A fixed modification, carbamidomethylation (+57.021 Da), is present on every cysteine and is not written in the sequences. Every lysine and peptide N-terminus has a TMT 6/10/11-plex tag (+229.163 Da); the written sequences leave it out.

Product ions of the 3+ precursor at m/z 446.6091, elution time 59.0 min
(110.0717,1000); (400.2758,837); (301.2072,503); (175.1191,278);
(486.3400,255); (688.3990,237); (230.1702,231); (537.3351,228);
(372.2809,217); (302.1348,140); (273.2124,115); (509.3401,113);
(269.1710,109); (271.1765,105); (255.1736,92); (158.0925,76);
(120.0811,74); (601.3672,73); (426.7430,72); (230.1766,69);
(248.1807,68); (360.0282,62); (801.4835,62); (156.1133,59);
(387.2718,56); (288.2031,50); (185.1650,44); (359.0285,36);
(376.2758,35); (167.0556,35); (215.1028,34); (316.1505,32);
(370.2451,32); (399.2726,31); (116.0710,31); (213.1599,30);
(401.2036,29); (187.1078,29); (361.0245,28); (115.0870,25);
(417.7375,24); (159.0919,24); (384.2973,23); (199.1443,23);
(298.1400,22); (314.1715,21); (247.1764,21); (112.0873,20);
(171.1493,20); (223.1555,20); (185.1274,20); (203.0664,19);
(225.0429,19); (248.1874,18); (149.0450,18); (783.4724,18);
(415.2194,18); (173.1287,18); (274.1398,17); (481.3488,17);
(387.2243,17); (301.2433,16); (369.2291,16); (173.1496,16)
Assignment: AVHLSDVVLR
Confidence: confident
Modified residues: only the fixed ones; Formula: C57[13C]4H105N16[15N]O16; Calculated monoisotopic mass: 1336.8030 Da; Error: +1.9 ppm; Source protein: Peroxisomal membrane protein 11B (PEX11B, O96011); Position in protein: 74-83; Precursor neutral mass: 1336.805 Da
Peak labels:
ion	m/z
y1	175.12
y2	288.20
y3	387.27
y4	486.34
y5	601.37
y6	688.40
y7	801.48
b1	301.21
b2	400.28
b3	537.34
b3 2+	269.17
b5 2+	369.23
b6 2+	426.74
y1-NH3	158.09
y2-NH3	271.18
y3-NH3	370.25
y7-H2O	783.47
b6-H2O 2+	417.74
a1	273.21
a2	372.28
a3	509.34
int. VV-CO	171.15
int. VL-CO	185.17
int. DV-CO	187.11
int. VV	199.14
int. SD	203.07
int. VL	213.16
int. DV	215.10
int. LSD-H2O	298.14
int. SDV	302.13
int. DVV	314.17
int. LSD	316.15
int. SDVV	401.20
int. LSDV	415.22
Imm-H	110.07
Imm-R-NH3	112.09
whole tag	230.17

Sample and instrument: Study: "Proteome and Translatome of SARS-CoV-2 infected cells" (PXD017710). In terms of species, the sample is from Homo sapiens. The digestion used trypsin. Recorded with HCD fragmentation (instrument: Q Exactive HF).